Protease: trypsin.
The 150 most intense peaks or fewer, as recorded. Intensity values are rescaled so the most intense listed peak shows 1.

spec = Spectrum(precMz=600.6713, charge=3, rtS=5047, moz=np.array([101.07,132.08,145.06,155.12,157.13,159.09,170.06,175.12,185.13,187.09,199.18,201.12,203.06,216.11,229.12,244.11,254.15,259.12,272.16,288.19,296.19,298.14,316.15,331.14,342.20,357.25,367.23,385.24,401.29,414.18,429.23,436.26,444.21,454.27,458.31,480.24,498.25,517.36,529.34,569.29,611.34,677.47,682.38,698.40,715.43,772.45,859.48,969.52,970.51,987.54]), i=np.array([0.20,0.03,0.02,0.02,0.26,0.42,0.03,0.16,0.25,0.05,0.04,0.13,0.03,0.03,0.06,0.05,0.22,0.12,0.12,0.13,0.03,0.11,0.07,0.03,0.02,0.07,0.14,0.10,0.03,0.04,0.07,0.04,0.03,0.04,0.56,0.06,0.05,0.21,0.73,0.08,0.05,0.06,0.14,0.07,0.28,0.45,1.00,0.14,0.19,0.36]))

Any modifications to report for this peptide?
No.

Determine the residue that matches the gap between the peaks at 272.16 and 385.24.
The interval measures 113.08 and matches leucine or isoleucine (L/I), residue mass 113.08.

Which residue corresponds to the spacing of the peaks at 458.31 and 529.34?
Peak-to-peak difference 71.03; matches alanine (A), residue mass 71.04.

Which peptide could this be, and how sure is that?
1. LASIIDSLQSGWAGILR - 99%

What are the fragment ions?
imm Q 101.07; SG internal 145.06; a2 157.13; imm W 159.09; y1 175.12; b2 185.13; SI internal 201.12; GW-CO internal 216.11; ID internal 229.12; GW internal 244.11; b3-H2O 254.15; b3 272.16; IDS-H2O internal 298.14; IDS internal 316.15; SGW internal 331.14; IID internal 342.20; a4 357.25; b4-H2O 367.23; b4 385.24; y3 401.29; SIID internal 429.23; y4 458.31; y5 529.34; b7-H2O 682.38; y6-NH3 698.40; y6 715.43; y7 772.45; y8 859.48; y9-H2O 969.52; y9-NH3 970.51; y9 987.54